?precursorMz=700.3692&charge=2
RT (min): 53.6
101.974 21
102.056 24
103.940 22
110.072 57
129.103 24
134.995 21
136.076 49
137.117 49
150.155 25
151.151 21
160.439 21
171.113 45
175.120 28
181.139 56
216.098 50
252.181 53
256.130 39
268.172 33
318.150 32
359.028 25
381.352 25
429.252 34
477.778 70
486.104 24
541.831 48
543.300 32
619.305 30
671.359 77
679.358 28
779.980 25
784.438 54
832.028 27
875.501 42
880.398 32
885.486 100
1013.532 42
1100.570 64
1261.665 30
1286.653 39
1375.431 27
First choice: LGESQTLQQFSR[Label:13C(6)]
Confidence in the match: 99%
Mods: a heavy SILAC label on R12
Formula: C53[13C]6H96N18O21
Error: +2.8 ppm
Backbone bonds with an ion: 10 of 11
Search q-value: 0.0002
Order not shown by the fragments: Q9-F10
Matched peaks:
885.486  y7
671.359  y5
1100.570  y9
181.139  y1
784.438  y6
171.113  b2
1013.532  y8
1286.653  y11
268.172  y2
543.300  y4
102.056  imm. E

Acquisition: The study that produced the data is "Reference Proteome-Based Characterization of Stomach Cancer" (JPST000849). Sample origin: Homo sapiens. Conditions of this sample: strain: SNU-16; material: cells; health: stomach cancer; fraction: fraction 6. Proteolysis: trypsin. The spectra come from Q Exactive, and fragmentation was by HCD.